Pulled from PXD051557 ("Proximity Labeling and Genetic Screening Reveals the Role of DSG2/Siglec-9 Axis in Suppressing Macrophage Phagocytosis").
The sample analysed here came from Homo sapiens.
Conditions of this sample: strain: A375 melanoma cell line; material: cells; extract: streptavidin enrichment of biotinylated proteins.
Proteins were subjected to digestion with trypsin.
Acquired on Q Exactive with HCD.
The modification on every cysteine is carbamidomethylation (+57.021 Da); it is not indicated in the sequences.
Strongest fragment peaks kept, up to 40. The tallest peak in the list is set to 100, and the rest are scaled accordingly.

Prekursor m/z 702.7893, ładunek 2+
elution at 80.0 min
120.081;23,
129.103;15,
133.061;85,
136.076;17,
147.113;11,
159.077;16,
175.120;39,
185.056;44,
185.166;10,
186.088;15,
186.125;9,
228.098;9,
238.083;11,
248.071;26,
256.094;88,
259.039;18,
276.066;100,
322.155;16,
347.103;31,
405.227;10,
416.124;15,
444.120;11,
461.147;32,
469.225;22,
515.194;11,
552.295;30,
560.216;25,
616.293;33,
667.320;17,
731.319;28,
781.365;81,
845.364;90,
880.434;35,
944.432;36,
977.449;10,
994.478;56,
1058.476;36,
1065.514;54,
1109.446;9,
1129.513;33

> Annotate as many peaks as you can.
y1 (175.120), y2 (322.155), y3 (469.225), y4 (616.293), y5 (731.319), y6 (845.364), y7 (944.432), y8 (1058.476), y9 (1129.513), b2 (276.066), b3 (347.103), b4 (461.147), b5 (560.216), y3-CH4SO (405.227), y4-CH4SO (552.295), y5-CH4SO (667.320), y6-CH4SO (781.365), y7-CH4SO (880.434), y8-CH4SO (994.478), y9-CH4SO (1065.514), b4-NH3 (444.120), a2 (248.071), internal-AN (186.088), imm(F) (120.081)

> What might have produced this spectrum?
DCANVNDFFM[Oxidation]R (confident)